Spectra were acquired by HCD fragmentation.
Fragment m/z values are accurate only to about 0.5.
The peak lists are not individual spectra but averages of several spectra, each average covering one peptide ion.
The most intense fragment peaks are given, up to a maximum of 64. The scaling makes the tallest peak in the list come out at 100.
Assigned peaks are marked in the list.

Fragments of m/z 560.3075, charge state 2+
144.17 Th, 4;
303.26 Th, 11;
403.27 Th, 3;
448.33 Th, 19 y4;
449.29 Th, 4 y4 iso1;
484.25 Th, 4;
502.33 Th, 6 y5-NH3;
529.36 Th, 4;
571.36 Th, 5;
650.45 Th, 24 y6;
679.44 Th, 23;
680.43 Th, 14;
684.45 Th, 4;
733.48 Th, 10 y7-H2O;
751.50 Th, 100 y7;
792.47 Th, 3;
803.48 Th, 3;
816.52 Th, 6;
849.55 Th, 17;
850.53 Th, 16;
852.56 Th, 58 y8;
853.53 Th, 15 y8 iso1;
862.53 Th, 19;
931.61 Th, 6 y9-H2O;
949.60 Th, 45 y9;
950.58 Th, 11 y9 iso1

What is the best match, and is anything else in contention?
GLPTTMASLTK
Est. probability: 0.99

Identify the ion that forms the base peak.
Peak m/z 751.50 -> y7: the last 7 residues (TMASLTK), charge 1+.

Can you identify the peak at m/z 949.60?
The peak at m/z 949.60 is y9: the last 9 residues (PTTMASLTK), charge 1+.